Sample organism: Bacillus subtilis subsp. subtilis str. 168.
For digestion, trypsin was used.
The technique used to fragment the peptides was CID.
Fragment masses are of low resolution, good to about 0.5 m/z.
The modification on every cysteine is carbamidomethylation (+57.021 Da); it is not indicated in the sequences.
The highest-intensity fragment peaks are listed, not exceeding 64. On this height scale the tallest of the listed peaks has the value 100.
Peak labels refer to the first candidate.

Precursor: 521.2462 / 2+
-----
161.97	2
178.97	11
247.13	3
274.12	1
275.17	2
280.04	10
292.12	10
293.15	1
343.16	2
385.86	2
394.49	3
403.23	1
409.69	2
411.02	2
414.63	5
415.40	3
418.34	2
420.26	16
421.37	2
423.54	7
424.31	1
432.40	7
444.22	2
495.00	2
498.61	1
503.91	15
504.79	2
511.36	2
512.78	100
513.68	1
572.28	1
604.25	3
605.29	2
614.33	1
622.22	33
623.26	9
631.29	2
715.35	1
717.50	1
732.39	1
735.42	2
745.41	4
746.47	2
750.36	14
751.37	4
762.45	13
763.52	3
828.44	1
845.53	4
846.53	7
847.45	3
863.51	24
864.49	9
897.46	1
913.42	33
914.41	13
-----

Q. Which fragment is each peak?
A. y(1) +C (178.97), y(2) +T (280.04), y(5) +PNM (622.22), y(6) +K (750.36), y(7) +Y (913.42), b(2) +KY (292.12), b(3) +K (420.26), b(5) +PN (631.29), b(6) +M (762.45), b(7) +T (863.51), y(1)-NH3 (161.97), y(5)-H2O (604.25), b(2)-NH3 (275.17), b(6)-NH3 (745.41), b(7)-H2O (845.53), b(7)-NH3 (846.53), b(3) isotope (421.37), y(5) isotope (623.26), b(6)-NH3 isotope (746.47), y(6) isotope (751.37), b(6) isotope (763.52), b(7)-NH3 isotope (847.45), b(7) isotope (864.49), y(7) isotope (914.41)

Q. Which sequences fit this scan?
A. KYKPNMTC
How sure: 99%
Alternatives: none

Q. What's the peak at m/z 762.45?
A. The signal at m/z 762.45 is annotated b(6): the first 6 residues (KYKPNM), charge 1+.